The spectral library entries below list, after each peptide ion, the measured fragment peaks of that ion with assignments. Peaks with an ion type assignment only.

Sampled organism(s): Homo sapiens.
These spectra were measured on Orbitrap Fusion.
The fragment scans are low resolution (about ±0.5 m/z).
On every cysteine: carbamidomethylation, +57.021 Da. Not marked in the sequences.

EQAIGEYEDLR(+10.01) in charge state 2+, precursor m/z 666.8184
[136.1]=936[Y immonium] [185.1]=2366[y1] [240.1]=4849[b2-H2O] [258.1]=2207[b2] [298.2]=6660[y2]
[311.2]=4934[b3-H2O] [329.2]=1677[b3] [413.2]=1293[y3] [705.4]=2720[y5] [706.3]=944[y5 13C]
[834.4]=914[y6] [874.5]=1249[y7-NH3] [891.4]=10000[y7] [892.4]=5977[y7 13C] [1004.5]=3521[y8]
[1005.5]=1575[y8 13C] [1075.5]=4028[y9] [1076.6]=2378[y9 13C]
Posterior probability: 99%

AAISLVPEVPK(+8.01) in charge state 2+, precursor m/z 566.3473
[143.1]=4038[b2] [155.1]=3533[y1] [252.2]=8514[y2] [325.1]=3680[b4-H2O] [577.3]=10000[y5]
[578.2]=3115[y5 13C] [676.4]=3716[y6] [876.5]=4540[y8]
Posterior probability: 99%

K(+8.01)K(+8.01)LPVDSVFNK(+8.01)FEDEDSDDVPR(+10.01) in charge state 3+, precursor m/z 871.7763
[185.1]=4179[y1] [273.2]=2770[b2] [282.2]=3736[y2] [368.3]=3830[b3-H2O] [381.2]=6374[y3]
[386.3]=5355[b3] [496.2]=2739[y4] [698.3]=4026[y6] [813.4]=2248[y7] [942.4]=2642[y8]
[959.2]=2539[y16²⁺] [1057.4]=3820[y9] [1058.4]=2448[y9 13C] [1114.7]=10000[y19²⁺] [1170.8]=2168[y20²⁺]
[1186.4]=4290[y10] [1187.4]=2756[y10 13C] [1333.5]=4600[y11] [1334.5]=3674[y11 13C]
Posterior probability: 99%